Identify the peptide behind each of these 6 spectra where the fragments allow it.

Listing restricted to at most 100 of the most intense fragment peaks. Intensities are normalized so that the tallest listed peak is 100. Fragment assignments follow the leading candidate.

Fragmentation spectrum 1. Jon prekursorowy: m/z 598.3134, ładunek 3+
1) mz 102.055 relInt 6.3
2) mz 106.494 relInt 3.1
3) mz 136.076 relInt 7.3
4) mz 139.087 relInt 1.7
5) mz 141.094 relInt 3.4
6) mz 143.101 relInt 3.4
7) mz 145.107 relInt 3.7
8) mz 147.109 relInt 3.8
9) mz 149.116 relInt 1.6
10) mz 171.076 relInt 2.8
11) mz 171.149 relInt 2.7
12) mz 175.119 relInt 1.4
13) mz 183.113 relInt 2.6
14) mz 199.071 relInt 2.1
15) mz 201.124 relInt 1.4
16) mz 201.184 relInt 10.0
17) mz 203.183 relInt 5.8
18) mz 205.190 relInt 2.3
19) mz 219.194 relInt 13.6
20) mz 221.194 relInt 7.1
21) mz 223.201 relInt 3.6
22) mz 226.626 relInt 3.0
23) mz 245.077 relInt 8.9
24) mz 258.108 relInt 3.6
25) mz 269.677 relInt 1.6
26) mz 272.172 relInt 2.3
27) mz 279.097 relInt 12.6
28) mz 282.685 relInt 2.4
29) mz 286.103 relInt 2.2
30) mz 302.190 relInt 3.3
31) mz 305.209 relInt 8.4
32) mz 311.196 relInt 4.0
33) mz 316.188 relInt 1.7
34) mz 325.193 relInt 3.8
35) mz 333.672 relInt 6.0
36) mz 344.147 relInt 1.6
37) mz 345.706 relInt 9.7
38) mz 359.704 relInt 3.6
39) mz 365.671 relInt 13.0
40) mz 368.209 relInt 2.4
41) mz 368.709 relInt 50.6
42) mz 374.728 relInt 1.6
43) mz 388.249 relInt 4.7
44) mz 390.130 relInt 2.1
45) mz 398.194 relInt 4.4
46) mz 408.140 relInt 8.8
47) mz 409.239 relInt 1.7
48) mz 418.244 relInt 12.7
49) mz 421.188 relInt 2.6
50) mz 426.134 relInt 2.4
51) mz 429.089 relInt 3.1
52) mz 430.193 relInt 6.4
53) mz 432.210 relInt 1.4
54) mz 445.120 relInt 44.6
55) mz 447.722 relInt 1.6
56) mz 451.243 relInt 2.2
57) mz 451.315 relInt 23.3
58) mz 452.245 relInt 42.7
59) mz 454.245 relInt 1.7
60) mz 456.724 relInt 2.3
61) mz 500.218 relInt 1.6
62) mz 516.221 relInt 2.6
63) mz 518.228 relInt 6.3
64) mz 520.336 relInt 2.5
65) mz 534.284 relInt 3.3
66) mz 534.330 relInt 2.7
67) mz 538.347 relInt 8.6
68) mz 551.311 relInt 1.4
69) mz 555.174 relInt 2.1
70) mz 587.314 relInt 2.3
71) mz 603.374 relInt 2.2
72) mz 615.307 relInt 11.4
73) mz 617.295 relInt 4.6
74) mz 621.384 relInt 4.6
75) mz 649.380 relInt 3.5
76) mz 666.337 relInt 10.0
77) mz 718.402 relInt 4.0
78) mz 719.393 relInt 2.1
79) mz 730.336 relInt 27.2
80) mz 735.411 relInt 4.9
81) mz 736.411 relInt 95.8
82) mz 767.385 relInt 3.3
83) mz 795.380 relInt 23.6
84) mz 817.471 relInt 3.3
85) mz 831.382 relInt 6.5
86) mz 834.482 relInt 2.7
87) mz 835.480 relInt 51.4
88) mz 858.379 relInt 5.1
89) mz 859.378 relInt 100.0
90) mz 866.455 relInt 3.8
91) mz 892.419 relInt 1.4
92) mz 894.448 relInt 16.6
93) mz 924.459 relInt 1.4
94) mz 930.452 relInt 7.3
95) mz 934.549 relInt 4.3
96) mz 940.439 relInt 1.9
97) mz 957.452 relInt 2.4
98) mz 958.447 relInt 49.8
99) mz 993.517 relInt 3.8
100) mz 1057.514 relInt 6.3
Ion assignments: y1 +K(+304.21) at 451.315, y2 +S at 538.347, y2^2+ at 269.677, y3 +T(-18.01) at 621.384, y3^2+ at 311.196, y4 +D at 736.411, y4^2+ at 368.709, y5 +V at 835.480, y5^2+ at 418.244, y6 +V at 934.549, b1 +(+304.21)-M(+15.99) at 452.245, b2 +Y at 615.307, b3 +D at 730.336, b4 +E at 859.378, b5 +V at 958.447, b6 +V at 1057.514, y2-H2O at 520.336, y3-H2O at 603.374, y3-H2O^2+ at 302.190, y4-H2O at 718.402, y4-H2O^2+ at 359.704, y5-H2O at 817.471, y5-H2O^2+ at 409.239, b2-CH4SO at 551.311, b3-CH4SO at 666.337, b4-CH4SO at 795.380, b5-CH4SO at 894.448, b5-H2O at 940.439, b6-CH4SO at 993.517, a2 at 587.314, a4 at 831.382, a5 at 930.452, int(T(-18.01)S) at 171.076, int(DT(-18.01)) at 199.071, int(DE) at 245.077, int(YD) at 279.097, int(DT(-18.01)S) at 286.103, int(DEV) at 344.147, int(YDE-H2O) at 390.130, int(YDE) at 408.140, immonium E at 102.055, immonium Y at 136.076, intact tag at 305.209, y4-H2O isotope at 719.393
Ranked matches:
#1 (+304.21)-M(+15.99)YDEVVDT(-18.01)SK(+304.21) (highly likely, 85%)
Modifications: an iTRAQ 8-plex tag on the N-terminus, oxidation on M1, dehydration on T8 and an iTRAQ 8-plex tag on K10
Intensity explained: 72%
From protein: Acetoacetyl-CoA synthetase (Aacs, Q9JMI1)

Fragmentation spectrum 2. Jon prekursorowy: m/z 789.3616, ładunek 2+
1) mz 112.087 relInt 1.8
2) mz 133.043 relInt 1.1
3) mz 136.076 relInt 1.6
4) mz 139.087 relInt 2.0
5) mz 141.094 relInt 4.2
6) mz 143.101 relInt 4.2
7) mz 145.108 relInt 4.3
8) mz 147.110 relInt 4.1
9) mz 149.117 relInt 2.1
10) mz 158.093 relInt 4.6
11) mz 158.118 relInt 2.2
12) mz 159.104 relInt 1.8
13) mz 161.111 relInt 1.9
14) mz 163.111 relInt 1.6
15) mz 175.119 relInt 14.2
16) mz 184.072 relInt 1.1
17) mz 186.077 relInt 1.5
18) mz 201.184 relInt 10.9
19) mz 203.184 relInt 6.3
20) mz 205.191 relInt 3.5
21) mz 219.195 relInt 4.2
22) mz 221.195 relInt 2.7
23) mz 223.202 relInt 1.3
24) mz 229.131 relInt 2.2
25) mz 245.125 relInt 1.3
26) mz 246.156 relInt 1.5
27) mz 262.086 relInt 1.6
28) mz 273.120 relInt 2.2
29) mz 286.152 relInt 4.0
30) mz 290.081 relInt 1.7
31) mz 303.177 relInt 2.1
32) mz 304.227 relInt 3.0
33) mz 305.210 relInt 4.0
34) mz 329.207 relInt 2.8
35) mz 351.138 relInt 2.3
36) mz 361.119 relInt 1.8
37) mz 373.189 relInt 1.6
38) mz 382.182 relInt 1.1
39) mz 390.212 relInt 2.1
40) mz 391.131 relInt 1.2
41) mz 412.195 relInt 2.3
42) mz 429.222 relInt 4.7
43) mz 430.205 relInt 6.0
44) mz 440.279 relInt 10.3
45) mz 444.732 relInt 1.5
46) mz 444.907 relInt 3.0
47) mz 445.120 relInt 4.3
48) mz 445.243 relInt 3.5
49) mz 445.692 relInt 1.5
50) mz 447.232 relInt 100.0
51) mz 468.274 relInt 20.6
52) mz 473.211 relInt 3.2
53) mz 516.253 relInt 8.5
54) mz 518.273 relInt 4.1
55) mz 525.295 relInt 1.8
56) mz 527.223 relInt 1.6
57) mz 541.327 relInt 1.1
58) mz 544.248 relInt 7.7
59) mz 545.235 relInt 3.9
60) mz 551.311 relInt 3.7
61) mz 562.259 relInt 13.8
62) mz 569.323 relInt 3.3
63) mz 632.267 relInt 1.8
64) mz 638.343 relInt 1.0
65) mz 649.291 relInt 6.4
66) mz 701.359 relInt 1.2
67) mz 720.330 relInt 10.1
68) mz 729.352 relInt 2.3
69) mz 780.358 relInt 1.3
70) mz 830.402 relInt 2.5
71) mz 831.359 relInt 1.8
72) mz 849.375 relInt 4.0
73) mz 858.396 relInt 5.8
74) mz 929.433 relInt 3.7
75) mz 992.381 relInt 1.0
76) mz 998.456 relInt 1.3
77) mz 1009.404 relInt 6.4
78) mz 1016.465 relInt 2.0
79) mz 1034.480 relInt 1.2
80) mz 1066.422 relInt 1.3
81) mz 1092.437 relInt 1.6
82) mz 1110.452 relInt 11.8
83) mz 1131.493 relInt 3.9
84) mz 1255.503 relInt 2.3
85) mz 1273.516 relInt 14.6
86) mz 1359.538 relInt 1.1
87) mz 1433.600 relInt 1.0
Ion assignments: y1 +R at 175.119, y2 +A at 246.156, y3 +G at 303.177, y4 +S at 390.212, y5 +G at 447.232, y6 +N(+0.98) at 562.259, y7 +S at 649.291, y8 +A at 720.330, y9 +E at 849.375, y10 +C(+57.02) at 1009.404, y11 +T at 1110.452, b1 +(+304.21)-Y at 468.274, b2 +T at 569.323, b3 +C(+57.02) at 729.352, b4 +E at 858.396, b5 +A at 929.433, b6 +S at 1016.465, b7 +N(+0.98) at 1131.493, y1-NH3 at 158.093, y2-NH3 at 229.131, y3-NH3 at 286.152, y4-NH3 at 373.189, y5-H2O at 429.222, y5-NH3 at 430.205, y6-H2O at 544.248, y6-NH3 at 545.235, y6-NH3^2+ at 273.120, y7-NH3 at 632.267, y9-H2O at 831.359, y10-NH3 at 992.381, y11-H2O at 1092.437, b2-H2O at 551.311, b6-H2O at 998.456, a1 at 440.279, a2 at 541.327, a3 at 701.359, a4 at 830.402, parent-H2O^2+ at 780.358, int(TC(+57.02)) at 262.086, int(C(+57.02)E) at 290.081, int(C(+57.02)EA) at 361.119, int(TC(+57.02)E) at 391.131, immonium R-NH3 at 112.087, immonium C(cam) at 133.043, immonium Y at 136.076, intact tag at 305.210
Ranked matches:
#1 (+304.21)-YTC(+57.02)EASN(+0.98)GSGAR (almost certain, 99%)
Modifications: an iTRAQ 8-plex tag on the N-terminus, carbamidomethylation on C3 and deamidation on N7
Intensity explained: 70%
From protein: Myosin light chain kinase, smooth muscle (Mylk, D3ZFU9)

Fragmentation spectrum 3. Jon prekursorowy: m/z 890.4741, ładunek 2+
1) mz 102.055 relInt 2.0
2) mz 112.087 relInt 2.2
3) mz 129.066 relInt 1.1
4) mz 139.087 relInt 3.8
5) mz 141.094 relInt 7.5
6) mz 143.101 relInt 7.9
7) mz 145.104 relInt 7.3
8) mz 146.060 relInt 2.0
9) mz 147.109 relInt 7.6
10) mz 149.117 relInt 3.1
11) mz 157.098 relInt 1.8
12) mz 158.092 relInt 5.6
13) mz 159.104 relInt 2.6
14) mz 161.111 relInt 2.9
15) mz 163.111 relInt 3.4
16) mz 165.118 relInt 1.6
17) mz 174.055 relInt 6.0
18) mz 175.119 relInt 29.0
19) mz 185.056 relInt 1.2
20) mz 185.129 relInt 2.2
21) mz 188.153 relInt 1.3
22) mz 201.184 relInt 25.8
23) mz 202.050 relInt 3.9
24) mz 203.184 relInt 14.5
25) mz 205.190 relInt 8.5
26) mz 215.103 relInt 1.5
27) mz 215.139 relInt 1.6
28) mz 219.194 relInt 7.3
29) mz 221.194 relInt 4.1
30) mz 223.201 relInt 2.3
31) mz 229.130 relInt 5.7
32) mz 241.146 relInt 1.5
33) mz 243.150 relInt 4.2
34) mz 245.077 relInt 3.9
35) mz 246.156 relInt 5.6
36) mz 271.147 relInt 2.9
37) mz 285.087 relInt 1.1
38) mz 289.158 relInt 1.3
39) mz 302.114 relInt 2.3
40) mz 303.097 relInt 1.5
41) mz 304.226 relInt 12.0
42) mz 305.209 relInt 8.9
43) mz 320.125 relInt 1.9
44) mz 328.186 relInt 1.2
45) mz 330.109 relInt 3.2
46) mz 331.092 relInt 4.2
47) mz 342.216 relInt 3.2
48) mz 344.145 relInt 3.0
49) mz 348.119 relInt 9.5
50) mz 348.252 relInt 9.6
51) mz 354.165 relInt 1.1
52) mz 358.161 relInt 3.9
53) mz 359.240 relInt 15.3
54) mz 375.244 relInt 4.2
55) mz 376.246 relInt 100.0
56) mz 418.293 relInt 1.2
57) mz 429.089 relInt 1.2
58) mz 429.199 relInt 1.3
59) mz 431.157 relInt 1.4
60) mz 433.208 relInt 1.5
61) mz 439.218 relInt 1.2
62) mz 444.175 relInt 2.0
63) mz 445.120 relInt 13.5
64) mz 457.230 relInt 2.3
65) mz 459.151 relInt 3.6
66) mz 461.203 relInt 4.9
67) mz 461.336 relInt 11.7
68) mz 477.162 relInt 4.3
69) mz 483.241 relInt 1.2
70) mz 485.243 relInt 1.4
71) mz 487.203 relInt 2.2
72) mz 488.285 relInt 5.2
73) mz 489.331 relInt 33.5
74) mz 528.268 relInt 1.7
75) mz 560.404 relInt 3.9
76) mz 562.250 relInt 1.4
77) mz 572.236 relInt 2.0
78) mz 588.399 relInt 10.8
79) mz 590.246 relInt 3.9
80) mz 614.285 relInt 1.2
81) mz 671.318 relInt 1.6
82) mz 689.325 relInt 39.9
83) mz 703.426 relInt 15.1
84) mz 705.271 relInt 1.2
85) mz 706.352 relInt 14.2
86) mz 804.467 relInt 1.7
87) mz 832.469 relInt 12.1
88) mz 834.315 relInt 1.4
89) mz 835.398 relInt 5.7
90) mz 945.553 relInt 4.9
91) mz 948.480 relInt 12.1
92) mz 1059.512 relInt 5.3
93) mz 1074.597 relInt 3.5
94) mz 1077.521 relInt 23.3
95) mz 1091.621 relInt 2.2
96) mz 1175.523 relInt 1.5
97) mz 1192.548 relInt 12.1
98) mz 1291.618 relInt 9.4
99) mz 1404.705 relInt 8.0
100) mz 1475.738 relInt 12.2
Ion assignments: y1 +R at 175.119, y2 +A at 246.156, y3 +I at 359.240, y4 +E at 488.285, y5 +W(+31.99) at 706.352, y6 +E at 835.398, y7 +L at 948.480, y8 +E at 1077.521, y9 +D at 1192.548, y10 +V at 1291.618, y11 +L at 1404.705, b1 +(+304.21)-A at 376.246, b2 +L at 489.331, b3 +V at 588.399, b4 +D at 703.426, b5 +E at 832.469, b6 +L at 945.553, b7 +E at 1074.597, y1-NH3 at 158.092, y2-NH3 at 229.130, y3-NH3 at 342.216, y5-NH3 at 689.325, y8-H2O at 1059.512, y9-NH3 at 1175.523, a1 at 348.252, a2 at 461.336, a3 at 560.404, a5 at 804.467, int(IA) at 185.129, int(VD) at 215.103, int(DE) at 245.077, int(EW(+31.99)-CO) at 320.125, int(LVD) at 328.186, int(EW(+31.99)-H2O) at 330.109, int(VDE) at 344.145, int(EW(+31.99)) at 348.119, int(DEL) at 358.161, int(LVDE) at 457.230, int(EW(+31.99)E-H2O) at 459.151, int(LEW(+31.99)) at 461.203, int(EW(+31.99)E) at 477.162, int(DELE) at 487.203, int(ELEW(+31.99)) at 590.246, immonium E at 102.055, immonium R-NH3 at 112.087, intact tag at 305.209
Ranked matches:
#1 (+304.21)-ALVDELEW(+31.99)EIAR (highly likely, 90%)
Modifications: an iTRAQ 8-plex tag on the N-terminus and dioxidation on W8
Intensity explained: 69%
From protein: Canopy FGF signaling regulator 2 (Cnpy2, F7F9V5)

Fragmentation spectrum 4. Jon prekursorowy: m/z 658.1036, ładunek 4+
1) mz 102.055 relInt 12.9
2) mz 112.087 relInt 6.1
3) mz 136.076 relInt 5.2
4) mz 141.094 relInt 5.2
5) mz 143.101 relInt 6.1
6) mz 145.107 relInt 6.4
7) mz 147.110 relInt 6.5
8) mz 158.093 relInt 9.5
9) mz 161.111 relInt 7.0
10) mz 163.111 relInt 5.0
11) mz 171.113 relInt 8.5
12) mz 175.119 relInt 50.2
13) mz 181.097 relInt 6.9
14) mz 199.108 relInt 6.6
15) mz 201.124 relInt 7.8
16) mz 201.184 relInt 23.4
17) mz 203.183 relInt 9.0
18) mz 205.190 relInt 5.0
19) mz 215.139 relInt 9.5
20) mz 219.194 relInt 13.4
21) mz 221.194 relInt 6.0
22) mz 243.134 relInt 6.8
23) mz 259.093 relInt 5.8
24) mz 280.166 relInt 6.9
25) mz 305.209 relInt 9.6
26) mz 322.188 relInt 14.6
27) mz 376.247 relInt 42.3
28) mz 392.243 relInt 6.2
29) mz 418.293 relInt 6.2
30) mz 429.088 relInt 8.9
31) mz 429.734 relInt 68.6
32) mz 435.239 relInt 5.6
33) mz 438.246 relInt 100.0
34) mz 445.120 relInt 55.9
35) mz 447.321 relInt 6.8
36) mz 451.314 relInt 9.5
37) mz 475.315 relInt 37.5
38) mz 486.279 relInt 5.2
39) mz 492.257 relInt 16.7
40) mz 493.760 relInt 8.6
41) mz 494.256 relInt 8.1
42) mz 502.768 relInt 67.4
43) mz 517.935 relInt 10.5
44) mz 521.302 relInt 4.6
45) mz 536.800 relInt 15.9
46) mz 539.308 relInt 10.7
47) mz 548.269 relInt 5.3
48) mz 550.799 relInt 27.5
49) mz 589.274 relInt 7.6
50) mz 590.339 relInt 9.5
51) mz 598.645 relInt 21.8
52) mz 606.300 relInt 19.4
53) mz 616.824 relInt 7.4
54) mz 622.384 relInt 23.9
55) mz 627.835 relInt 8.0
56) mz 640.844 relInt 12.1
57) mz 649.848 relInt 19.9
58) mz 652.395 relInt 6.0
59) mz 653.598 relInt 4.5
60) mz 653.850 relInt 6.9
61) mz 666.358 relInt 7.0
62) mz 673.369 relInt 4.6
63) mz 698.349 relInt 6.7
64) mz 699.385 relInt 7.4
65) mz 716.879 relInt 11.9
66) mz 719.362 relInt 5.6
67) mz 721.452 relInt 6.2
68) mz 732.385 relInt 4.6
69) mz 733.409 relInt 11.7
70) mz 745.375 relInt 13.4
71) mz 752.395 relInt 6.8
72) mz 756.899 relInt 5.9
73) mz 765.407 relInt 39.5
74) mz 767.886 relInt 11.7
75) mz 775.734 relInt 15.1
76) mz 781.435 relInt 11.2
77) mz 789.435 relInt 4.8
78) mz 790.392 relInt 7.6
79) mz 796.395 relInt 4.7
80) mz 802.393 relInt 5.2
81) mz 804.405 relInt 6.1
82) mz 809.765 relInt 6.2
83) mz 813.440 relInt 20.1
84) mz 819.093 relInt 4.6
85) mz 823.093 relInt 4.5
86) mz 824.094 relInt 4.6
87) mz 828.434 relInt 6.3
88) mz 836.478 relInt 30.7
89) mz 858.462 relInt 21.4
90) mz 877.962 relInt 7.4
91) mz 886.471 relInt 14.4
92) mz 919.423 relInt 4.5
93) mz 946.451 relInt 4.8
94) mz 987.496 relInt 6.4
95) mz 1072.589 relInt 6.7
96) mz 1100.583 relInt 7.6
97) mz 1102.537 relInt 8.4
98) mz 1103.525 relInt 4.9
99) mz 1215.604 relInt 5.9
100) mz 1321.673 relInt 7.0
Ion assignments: y1 +R at 175.119, y3 +PY at 435.239, y4 +G at 492.257, y5 +N at 606.300, y7^2+ +IR at 438.246, y8^2+ +E at 502.768, y10^2+ +ID at 616.824, y11^2+ +V at 666.358, y12^2+ +T at 716.879, y13^2+ +P at 765.407, y15^2+ +LE at 886.471, b1 +(+304.21)-A at 376.247, b2 +V at 475.315, b3 +F at 622.384, b4 +V at 721.452, b5 +D(+21.98) at 858.462, b7 +LE at 1100.583, y1-NH3 at 158.093, y5-NH3 at 589.274, y6-NH3 at 745.375, y7-NH3^2+ at 429.734, y8-NH3 at 987.496, y8-H2O^2+ at 493.760, y8-NH3^2+ at 494.256, y9-NH3 at 1102.537, y10-NH3 at 1215.604, y13-NH3^2+ at 756.899, y15-NH3^2+ at 877.962, a2 at 447.321, a7 at 1072.589, parent-H2O^4+ at 653.598, parent-NH3^4+ at 653.850, int(PT-CO) at 171.113, int(PT-H2O) at 181.097, int(PT) at 199.108, int(TV) at 201.124, int(LE-CO) at 215.139, int(LE) at 243.134, immonium E at 102.055, immonium R-NH3 at 112.087, immonium Y at 136.076, intact tag at 305.209, y9-NH3 isotope at 1103.525
Ranked matches:
#1 (+304.21)-AVFVDLEPTVIDEIRNGPYR with a sodium ion in place of a proton (+21.982 Da); the site is not settled (highly likely, 90%)
From protein: Tubulin alpha-4A chain (Tuba4a, Q5XIF6)

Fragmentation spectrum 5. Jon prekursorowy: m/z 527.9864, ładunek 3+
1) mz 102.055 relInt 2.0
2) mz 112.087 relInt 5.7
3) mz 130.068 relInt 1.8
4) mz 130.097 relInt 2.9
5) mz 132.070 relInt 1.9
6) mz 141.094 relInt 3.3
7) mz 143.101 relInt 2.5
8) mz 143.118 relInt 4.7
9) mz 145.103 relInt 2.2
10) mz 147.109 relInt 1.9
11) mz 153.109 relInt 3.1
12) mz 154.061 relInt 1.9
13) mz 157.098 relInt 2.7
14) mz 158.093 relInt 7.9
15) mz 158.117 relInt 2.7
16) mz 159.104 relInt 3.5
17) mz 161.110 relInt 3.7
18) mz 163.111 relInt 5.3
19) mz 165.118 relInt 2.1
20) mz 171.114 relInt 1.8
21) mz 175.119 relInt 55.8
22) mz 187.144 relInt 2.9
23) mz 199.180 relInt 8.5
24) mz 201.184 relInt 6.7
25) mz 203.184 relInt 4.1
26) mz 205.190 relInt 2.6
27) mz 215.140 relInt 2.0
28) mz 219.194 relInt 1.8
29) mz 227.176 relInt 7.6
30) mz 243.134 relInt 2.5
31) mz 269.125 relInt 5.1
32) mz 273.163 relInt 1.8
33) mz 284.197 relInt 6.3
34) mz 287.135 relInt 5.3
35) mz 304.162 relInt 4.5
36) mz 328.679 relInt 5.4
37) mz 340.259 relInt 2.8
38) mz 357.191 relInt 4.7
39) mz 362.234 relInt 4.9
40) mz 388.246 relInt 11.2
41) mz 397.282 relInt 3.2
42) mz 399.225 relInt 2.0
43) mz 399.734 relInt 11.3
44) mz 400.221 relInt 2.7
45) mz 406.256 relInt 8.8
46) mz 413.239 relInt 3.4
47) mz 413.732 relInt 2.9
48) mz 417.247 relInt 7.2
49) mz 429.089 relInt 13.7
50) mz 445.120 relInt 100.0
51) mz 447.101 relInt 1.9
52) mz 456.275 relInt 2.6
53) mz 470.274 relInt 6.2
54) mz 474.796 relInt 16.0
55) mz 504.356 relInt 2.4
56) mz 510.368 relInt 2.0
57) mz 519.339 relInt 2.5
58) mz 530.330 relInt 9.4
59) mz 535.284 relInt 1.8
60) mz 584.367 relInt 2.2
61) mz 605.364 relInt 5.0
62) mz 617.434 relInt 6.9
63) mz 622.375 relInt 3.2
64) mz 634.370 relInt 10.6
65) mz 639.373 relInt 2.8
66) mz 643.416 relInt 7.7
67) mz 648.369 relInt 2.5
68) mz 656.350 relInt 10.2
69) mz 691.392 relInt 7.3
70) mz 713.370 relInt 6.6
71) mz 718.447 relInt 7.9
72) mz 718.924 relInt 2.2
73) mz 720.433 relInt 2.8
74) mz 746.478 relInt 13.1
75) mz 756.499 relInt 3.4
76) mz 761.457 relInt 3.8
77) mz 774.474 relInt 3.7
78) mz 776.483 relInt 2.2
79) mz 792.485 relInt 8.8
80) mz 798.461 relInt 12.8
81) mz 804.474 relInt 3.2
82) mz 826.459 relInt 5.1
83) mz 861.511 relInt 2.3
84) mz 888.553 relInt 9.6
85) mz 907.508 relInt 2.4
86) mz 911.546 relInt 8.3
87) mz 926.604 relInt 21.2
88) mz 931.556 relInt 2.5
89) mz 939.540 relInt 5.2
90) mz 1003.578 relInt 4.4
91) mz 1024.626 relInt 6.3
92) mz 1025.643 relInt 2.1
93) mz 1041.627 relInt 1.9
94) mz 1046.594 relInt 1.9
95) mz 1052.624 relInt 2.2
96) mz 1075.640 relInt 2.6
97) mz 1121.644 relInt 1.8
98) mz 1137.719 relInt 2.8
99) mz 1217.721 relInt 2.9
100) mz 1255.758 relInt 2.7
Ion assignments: y1 +R at 175.119, y2 +E at 304.162, y3 +I at 417.247, y4 +L at 530.330, y5 +L at 643.416, y6 +L at 756.499, y8 +GI at 926.604, b1 +(+304.21)-T at 406.256, b2 +I at 519.339, b3 +D(+21.98) at 656.350, b4 +G at 713.370, b5 +I at 826.459, b6 +L at 939.540, b7 +L at 1052.624, y1-NH3 at 158.093, y2-NH3 at 287.135, y3-NH3 at 400.221, y9-NH3 at 1046.594, a5 at 798.461, a6 at 911.546, a7 at 1024.626, int(GIL) at 284.197, int(ILL) at 340.259, int(GILL) at 397.282, immonium E at 102.055, immonium R-NH3 at 112.087, a7 isotope at 1025.643
Ranked matches:
#1 (+304.21)-TIDGILLLIER with a sodium ion in place of a proton (+21.982 Da); the site is not settled (highly likely, 90%)
From protein: Cullin-4B (Cul4b, A6JMK5)

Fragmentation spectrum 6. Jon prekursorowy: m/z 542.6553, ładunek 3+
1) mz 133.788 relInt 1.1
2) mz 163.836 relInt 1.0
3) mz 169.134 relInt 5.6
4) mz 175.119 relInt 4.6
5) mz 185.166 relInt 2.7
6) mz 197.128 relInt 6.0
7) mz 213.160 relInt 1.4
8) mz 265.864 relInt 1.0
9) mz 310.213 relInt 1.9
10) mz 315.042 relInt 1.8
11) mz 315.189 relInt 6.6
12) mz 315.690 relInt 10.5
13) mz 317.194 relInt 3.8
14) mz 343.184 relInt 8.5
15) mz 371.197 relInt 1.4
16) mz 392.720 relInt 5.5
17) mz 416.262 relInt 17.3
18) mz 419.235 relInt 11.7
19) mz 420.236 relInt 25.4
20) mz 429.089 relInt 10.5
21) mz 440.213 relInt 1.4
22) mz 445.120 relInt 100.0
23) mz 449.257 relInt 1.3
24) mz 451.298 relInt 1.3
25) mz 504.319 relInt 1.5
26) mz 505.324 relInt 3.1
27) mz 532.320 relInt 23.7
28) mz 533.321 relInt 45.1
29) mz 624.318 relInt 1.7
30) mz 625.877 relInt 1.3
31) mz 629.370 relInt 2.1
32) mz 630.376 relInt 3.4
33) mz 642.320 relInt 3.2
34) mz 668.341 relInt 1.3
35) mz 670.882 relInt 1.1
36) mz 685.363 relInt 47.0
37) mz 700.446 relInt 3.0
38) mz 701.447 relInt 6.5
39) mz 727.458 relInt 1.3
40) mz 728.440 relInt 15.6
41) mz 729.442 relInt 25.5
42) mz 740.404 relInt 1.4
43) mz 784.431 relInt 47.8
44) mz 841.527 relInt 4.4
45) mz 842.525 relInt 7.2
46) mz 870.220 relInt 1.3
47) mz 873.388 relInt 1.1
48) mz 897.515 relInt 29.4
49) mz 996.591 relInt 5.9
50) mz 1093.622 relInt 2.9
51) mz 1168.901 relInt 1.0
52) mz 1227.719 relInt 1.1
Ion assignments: y1 +R at 175.119, y3 +AA at 317.194, y4 +V at 416.262, y7 +AT(-18.01)D at 685.363, y7^2+ at 343.184, y8 +V at 784.431, y8^2+ at 392.720, y9 +L at 897.515, y9^2+ at 449.257, y10 +V at 996.591, y11 +P at 1093.622, b1 +(+304.21)-D at 420.236, b2 +I at 533.321, b3 +P at 630.376, b4 +V at 729.442, b5 +L at 842.525, y7-NH3 at 668.341, a2 at 505.324, a4 at 701.447, int(PV-CO) at 169.134, int(VL-CO) at 185.166, int(PV) at 197.128, int(VL) at 213.160, int(IPV) at 310.213
Ranked matches:
#1 (+304.21)-DIPVLVAT(-18.01)DVAAR (about even, 50%)
#2 (+304.21)-DIPVLVATD(-18.01)VAAR (less likely, 35%)
Localization is not certain.
From protein: ATP-dependent RNA helicase DDX42 (Ddx42, A0A8I5ZLP6)

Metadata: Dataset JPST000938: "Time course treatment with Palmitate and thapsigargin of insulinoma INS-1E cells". The sample material stems from Rattus rattus. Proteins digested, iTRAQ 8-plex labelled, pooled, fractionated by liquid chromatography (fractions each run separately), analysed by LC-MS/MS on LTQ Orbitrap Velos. Digested with trypsin. Fragmentation was carried out by HCD, with LTQ Orbitrap Velos as the instrument.